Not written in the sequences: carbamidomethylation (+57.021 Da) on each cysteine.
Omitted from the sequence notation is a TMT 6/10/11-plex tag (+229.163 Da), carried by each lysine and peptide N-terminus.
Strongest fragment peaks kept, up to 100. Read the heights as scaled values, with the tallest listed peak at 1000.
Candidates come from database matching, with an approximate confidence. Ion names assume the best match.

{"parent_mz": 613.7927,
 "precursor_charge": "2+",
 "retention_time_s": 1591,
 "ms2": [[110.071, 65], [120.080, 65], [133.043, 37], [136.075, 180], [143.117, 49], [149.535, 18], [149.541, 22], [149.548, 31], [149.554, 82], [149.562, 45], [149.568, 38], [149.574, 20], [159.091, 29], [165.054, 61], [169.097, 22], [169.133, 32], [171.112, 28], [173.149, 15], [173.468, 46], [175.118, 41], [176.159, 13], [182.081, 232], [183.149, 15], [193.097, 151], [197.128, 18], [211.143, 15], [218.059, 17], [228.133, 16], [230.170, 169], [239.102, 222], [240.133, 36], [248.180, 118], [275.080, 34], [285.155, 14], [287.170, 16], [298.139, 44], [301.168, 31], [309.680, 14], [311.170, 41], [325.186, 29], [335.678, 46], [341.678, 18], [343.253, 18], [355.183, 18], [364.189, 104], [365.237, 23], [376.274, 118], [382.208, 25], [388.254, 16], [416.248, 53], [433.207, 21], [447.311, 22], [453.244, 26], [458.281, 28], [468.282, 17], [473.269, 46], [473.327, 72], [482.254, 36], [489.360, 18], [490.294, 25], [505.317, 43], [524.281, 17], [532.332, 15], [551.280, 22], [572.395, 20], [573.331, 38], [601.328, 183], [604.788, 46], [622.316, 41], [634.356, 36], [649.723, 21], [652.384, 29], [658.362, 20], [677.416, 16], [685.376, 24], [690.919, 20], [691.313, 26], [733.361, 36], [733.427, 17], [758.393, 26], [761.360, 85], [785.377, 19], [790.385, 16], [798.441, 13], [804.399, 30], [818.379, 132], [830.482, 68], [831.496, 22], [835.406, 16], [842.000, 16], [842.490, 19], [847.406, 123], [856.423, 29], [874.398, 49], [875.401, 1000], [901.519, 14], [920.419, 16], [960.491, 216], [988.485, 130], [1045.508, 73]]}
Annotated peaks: 182.081 (y1); 239.102 (y2); 416.248 (b1); 473.269 (b2); 601.328 (b3); 761.360 (b4); 818.379 (b5); 875.401 (b6); 988.485 (b7); 1045.508 (b8); 388.254 (a1); 573.331 (a3); 733.361 (a4); 790.385 (a5); 847.406 (a6); 960.491 (a7); 604.788 (p-H2O²⁺); 143.117 (internal GI-CO); 171.112 (internal GI); 218.059 (internal CG); 228.133 (internal GGI); 275.080 (internal CGG); 285.155 (internal GGIG); 133.043 (immonium C(cam)); 136.075 (immonium Y); 159.091 (immonium W); 230.170 (tag ion)
Likeliest peptide: WGQCGGIGY
Match probability: 0.99
PTMs: only the fixed ones; Precursor mass error: -3.6 ppm; Bond coverage: 8 of 8; Observed mass: 1225.571 Da; Cleavage: one end was not made by the enzyme

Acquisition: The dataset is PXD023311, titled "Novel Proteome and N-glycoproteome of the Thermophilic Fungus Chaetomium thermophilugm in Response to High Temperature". The origin of the sample is Thermochaetoides thermophila. Conditions of this sample: strain: CGMCC 3.17990; material: mycelium; medium: CCM medium; time: 3 days growth; temperature: 30, 50 and 55 °C mixed in one TMT set; fraction: 10. The protein sample was treated with trypsin for digestion. Fragment spectra were generated by HCD and measured on Q Exactive Plus.